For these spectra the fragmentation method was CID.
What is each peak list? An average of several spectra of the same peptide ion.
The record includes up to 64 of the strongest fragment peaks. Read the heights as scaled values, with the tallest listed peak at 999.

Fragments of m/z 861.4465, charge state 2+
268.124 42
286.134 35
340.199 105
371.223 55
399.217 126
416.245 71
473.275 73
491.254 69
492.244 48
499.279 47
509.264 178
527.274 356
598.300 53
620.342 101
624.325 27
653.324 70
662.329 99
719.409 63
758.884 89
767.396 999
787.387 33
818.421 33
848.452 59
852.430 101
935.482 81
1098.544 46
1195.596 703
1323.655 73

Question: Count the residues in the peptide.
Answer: Peptide length = 15 residues.

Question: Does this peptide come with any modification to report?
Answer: No modifications to list.

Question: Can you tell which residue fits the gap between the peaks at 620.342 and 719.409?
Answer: Spacing 99.067 -> valine (V), residue mass 99.068.

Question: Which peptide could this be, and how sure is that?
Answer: STPLQPYSEVFGLQR [almost certain, 99%]

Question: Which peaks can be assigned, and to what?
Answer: {"b3-H2O": 268.124, "b3": 286.134, "a4": 371.223, "b4": 399.217, "y4": 473.275, "a5": 499.279, "b5-H2O": 509.264, "b5": 527.274, "y10(2+)": 598.300, "y5": 620.342, "b6": 624.325, "y11-H2O(2+)": 653.324, "y11(2+)": 662.329, "y6": 719.409, "y13-NH3(2+)": 758.884, "y13(2+)": 767.396, "b7": 787.387, "y7": 848.452, "parent-H2O(2+)": 852.430, "y8": 935.482, "y9": 1098.544, "y10": 1195.596, "y11": 1323.655}

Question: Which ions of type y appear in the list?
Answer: y4, y5, y6, y7, y8, y9, y10, y11 and y13.

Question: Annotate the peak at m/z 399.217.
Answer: m/z 399.217 represents b4, namely the first 4 residues (STPL), charge 1+.

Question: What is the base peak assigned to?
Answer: You are looking at y13(2+) at m/z 767.396, which corresponds to the last 13 residues (PLQPYSEVFGLQR), charge 2+.